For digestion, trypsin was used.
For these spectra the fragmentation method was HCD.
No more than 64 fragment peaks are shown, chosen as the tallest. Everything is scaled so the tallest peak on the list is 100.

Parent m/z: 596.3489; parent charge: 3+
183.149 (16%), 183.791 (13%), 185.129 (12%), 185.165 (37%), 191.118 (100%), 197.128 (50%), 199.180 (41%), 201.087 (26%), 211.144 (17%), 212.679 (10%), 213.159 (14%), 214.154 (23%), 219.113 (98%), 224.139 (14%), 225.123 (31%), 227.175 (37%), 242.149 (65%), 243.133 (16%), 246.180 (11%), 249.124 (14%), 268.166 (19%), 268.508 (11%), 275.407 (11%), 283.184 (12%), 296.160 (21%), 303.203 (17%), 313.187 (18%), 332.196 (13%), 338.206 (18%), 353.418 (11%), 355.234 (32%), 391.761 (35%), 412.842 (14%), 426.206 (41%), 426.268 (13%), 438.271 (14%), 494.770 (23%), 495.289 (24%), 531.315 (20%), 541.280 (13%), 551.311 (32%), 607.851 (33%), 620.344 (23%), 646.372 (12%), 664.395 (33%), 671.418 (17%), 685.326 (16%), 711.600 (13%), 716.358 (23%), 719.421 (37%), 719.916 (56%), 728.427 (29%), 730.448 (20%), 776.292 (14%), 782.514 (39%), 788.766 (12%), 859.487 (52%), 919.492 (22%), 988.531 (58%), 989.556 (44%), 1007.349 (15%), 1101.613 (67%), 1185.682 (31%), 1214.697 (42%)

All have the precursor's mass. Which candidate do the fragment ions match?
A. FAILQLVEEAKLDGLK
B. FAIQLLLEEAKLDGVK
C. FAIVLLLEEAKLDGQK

B = FAIQLLLEEAKLDGVK. Compare the matched b and y ions: 7 for A, 15 for B and 3 for C.

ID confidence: very high
Peak labels: int. AI 185.129, a2 191.118, int. LL-CO 199.180, int. EA 201.087, int. IQ-CO 214.154, b2 219.113, int. LE-H2O 225.123, int. LL 227.175, int. IQ 242.149, int. LE 243.133, y2 246.180, y3 303.203, int. AIQ 313.187, b3 332.196, int. IQL 355.234, int. AIQL 426.268, y9++ 494.770, y5 531.315, y10++ 551.311, y11++ 607.851, y12++ 664.395, y13-H2O++ 719.421, y13-NH3++ 719.916, y13++ 728.427, y7 730.448, y8 859.487, y9 988.531, y10 1101.613, y11 1214.697